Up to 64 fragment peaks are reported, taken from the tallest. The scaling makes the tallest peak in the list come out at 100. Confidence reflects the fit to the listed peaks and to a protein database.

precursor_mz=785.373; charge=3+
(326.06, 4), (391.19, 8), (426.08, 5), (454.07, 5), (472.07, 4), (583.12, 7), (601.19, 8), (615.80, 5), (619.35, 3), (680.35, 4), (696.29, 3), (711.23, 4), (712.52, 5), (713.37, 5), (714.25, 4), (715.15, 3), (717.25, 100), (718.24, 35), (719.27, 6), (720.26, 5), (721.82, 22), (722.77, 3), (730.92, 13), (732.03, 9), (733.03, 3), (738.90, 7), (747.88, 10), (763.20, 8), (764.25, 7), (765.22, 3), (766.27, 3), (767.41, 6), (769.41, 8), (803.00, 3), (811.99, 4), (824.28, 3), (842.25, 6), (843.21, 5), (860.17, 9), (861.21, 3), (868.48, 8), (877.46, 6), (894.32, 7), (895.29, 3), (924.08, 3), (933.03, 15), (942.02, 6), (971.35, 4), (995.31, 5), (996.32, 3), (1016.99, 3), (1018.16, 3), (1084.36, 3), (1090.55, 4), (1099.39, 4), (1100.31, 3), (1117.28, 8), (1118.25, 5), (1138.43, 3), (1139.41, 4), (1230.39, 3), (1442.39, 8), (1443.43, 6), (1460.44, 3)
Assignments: b13-H2O^2+ = 721.82; y16-H2O^2+ = 933.03; b13^2+ = 730.92; y13^2+ = 747.88; b7 = 860.17; b13-H2O = 1442.39; y6^2+ = 391.19; b10 = 1117.28; y6-H2O = 763.20; b5 = 601.19; b5-H2O = 583.12; y7 = 894.32; y16^2+ = 942.02; b13-H2O M+1 = 1443.43; b7-H2O = 842.25; b10 M+1 = 1118.25; b11^2+ = 615.80; y8 = 995.31; b4-H2O = 454.07; b4 = 472.07; b12^2+ = 680.35; y14^2+ = 811.99; b19^2+ = 1090.55; y7 M+1 = 895.29; b9 = 1018.16; y8 M+1 = 996.32; b11 = 1230.39; y10^2+ = 619.35; b7 M+1 = 861.21; b18^2+ = 1016.99; b13 = 1460.44
Candidate: EDNIEMQGTVLETLPNTM[+15.9949]FR
Match probability: 0.98
Modifications: oxidation on M18 | Theoretical neutral mass: 2353.0930 Da | Explained intensity: 42% | Cleavages seen: 12 of 19 | Measured neutral mass: 2353.097 Da | Order not fixed by the main ion series: E1-I4, G8-T9, P15-M18

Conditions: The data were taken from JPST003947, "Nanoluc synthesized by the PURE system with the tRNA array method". Sample conditions: material: in vitro translated Nanoluc protein. Peptides were produced with trypsin as the protease. Mass spectrometer LTQ Orbitrap Velos, fragmentation CID. Low-resolution MS/MS; allow 0.5 m/z on fragment masses.